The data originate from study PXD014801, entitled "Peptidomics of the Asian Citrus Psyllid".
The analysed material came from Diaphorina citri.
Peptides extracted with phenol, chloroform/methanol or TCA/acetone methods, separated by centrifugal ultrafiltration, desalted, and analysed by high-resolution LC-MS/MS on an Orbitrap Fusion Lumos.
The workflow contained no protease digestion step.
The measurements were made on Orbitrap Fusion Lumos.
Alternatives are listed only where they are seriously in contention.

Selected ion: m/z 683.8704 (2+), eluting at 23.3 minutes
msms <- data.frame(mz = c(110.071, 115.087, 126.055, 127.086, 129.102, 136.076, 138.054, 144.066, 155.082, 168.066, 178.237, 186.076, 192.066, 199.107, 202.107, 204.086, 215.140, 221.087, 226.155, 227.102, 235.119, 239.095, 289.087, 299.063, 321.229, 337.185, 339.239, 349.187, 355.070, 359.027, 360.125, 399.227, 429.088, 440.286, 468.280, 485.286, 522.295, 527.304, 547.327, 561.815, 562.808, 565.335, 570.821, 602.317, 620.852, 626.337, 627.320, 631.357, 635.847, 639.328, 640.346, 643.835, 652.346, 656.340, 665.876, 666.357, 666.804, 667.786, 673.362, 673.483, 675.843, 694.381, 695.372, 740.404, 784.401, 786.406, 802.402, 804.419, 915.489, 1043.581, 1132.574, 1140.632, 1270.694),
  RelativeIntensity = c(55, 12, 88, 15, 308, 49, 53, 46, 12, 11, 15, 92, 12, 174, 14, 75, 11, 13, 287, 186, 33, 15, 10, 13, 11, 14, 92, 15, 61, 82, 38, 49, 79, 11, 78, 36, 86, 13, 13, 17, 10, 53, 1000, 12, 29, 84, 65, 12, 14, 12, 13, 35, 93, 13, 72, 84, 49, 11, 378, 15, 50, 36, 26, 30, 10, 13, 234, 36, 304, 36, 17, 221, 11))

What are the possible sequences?
* PEPKIEPQVSRS | almost certain, 99%

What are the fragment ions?
ion	m/z
y10^2+	570.821
y6	673.362
y8	915.489
internal PK	226.155
y7	802.402
y10	1140.632
b2	227.102
a2	199.107
internal PKI	339.239
y9^2+	522.295
y11-H2O^2+	626.337
internal EPKI	468.280
b5	565.335
b6	694.381
y9	1043.581
y10-H2O^2+	561.815
y3	349.187
y6^2+	337.185
y6-NH3	656.340
b5-H2O	547.327
y7-H2O	784.401